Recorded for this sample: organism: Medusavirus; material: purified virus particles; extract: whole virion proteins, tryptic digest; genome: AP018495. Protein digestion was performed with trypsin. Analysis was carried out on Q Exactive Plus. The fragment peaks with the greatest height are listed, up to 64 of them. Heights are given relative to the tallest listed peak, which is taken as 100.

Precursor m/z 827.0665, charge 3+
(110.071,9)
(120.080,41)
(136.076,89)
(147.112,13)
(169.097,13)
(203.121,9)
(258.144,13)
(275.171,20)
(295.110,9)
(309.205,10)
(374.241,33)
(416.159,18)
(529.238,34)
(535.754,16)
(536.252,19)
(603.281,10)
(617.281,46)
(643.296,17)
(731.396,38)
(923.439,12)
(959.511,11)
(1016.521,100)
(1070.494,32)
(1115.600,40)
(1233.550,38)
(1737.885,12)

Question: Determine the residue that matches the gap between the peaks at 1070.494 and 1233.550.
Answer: Delta = 163.056; match: tyrosine (Y) (residue mass 163.063).

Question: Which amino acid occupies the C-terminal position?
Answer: K (lysine).

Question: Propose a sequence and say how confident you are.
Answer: YDHLPEPAFYMVGDIEEVVQK
Confidence: 99%

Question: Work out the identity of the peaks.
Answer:
- y1, 147.112
- y2, 275.171
- y3, 374.241
- y6, 731.396
- y8, 959.511
- y9, 1016.521
- y10, 1115.600
- b3, 416.159
- b4, 529.238
- b8, 923.439
- b9, 1070.494
- b9++, 535.754
- b10, 1233.550
- b10++, 617.281
- y2-NH3, 258.144
- internal-PA, 169.097
- internal-YM, 295.110
- Imm-H, 110.071
- Imm-F, 120.080
- Imm-Y, 136.076
- b9++ isotope, 536.252